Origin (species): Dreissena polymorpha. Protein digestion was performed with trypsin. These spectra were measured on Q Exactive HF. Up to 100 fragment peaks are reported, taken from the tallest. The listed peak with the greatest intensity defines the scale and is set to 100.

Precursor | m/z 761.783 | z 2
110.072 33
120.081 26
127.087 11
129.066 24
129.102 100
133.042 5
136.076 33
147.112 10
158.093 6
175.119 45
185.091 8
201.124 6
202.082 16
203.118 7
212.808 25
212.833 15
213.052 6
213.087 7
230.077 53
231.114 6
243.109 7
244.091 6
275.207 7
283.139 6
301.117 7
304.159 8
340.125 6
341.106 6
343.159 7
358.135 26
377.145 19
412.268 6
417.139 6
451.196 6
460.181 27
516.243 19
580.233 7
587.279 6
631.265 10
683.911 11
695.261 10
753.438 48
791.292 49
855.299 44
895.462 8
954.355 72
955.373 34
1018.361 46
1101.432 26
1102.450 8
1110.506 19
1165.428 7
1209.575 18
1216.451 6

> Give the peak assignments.
120.081: imm F, 129.066: b2, 133.042: imm C(cam), 136.076: imm Y, 158.093: y1-NH3, 175.119: y1, 243.109: b3, 304.159: y2, 340.125: b4-H2O, 341.106: b4-NH3, 358.135: b4, 377.145: int. NDF, 451.196: y3, 516.243: y4-CH4SO, 580.233: y4, 631.265: y5-CH4SO, 695.261: y5, 855.299: y6, 954.355: y7-CH4SO, 1018.361: y7, 1101.432: y8-CH4SO, 1165.428: y8, 1216.451: y9-CH4SO

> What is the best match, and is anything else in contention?
GANDFYC[+57.0215]DEM[+15.9949]ER
Confidence: almost certain, 99%

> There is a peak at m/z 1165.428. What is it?
You are looking at y8 at m/z 1165.428, which corresponds to the last 8 residues (FYCDEMER), charge 1+.

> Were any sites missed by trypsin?
The peptide contains none.

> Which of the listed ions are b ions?
b2, b3 and b4.